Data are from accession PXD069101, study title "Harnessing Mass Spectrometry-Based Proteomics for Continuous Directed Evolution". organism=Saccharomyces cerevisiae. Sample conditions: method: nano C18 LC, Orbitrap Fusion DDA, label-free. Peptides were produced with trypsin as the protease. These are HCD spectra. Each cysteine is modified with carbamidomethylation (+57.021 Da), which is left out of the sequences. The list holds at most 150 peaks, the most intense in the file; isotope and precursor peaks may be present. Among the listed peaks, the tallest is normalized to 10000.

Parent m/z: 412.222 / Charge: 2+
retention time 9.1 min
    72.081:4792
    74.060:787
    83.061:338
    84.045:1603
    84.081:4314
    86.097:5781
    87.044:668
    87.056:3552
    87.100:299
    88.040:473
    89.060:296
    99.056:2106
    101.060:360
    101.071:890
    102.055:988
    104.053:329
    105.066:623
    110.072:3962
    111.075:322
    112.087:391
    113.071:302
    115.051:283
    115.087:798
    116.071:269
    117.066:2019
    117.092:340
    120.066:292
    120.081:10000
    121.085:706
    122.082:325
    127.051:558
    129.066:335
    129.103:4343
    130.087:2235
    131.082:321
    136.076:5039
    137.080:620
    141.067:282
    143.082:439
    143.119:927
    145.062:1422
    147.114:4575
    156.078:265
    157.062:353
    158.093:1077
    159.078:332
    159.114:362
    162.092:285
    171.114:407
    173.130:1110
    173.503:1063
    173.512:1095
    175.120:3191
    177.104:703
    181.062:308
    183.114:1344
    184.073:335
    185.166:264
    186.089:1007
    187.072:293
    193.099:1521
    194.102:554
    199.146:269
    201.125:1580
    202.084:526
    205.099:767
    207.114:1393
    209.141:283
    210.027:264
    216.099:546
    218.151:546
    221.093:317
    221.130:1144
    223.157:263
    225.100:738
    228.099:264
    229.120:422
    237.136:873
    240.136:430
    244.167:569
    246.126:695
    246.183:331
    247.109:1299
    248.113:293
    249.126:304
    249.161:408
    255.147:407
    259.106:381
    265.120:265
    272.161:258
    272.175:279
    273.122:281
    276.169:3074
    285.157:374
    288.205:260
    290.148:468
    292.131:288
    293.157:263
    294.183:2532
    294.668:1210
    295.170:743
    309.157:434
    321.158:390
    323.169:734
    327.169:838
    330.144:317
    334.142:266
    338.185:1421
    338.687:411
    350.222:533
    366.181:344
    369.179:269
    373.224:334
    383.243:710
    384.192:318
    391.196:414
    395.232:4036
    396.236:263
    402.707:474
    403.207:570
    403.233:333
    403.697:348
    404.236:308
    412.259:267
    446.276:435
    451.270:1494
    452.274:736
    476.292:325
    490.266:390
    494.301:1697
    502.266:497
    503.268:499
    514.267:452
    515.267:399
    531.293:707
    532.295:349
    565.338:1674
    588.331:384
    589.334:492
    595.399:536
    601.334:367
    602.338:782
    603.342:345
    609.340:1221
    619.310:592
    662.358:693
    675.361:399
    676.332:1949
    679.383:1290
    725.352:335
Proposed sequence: GSNAVTFK
Match confidence: 0.99
Molecular formula: C36H58N10O12 | Calculated monoisotopic mass: 822.4236 Da | Explained intensity: 37% | Backbone bonds with an ion: 6 of 7 | Protein match: Triosephosphate isomerase (TPI1, P00942) | Residues: 214-221 | Protein's organism: Saccharomyces cerevisiae | Observed mass: 822.429 Da | Order taken from the database: G1-S2
Peak annotations: 72.081 imm(V) | 74.060 imm(T) | 84.081 imm(K-NH3) | 87.056 imm(N) | 117.066 a2 | 120.081 imm(F) | 121.085 imm(F) 13C | 127.051 b2-H2O | 129.103 y1-H2O | 130.087 y1-NH3 | 145.062 b2 | 147.114 y1 | 259.106 b3 | 272.161 internal-AVT | 273.122 internal-SNA | 285.157 internal-NAV | 294.183 y2 | 330.144 b4 | 395.232 y3 | 396.236 y3 13C | 476.292 y4-H2O | 494.301 y4 | 565.338 y5 | 662.358 y6-NH3 | 679.383 y6